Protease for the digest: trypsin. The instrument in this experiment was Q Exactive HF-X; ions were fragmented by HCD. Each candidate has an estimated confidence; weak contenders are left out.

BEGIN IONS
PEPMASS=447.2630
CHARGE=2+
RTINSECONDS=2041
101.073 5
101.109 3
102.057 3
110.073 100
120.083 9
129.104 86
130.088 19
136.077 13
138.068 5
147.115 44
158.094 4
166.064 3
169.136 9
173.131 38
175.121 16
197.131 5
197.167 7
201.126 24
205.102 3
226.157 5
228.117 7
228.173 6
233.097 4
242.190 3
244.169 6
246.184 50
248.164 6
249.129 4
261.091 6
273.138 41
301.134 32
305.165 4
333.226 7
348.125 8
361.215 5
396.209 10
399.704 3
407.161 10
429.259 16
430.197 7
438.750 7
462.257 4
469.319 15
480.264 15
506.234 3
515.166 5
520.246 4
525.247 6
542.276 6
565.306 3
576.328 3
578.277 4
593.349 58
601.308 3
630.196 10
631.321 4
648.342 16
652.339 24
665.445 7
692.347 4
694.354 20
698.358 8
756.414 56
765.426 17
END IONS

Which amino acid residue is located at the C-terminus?
It is lysine (K).

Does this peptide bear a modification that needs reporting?
No, none.

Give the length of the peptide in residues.
Number of residues: 8.

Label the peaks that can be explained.
- 147.115: y1 +K
- 246.184: y2 +V
- 361.215: y3 +D
- 565.306: y5 +GF
- 652.339: y6 +S
- 765.426: y7 +L
- 242.190: b2 +KL
- 648.342: b6
- 129.104: y1-18
- 130.088: y1-17
- 228.173: y2-18
- 631.321: b6-17
- 101.109: a1
- 438.750: prec-17^2+
- 407.161: int. SGFD
- 120.083: F immonium

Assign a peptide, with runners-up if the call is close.
KLSGFDVK
Confidence: 99%
Other possibilities: none in contention

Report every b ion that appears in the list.
b2 and b6.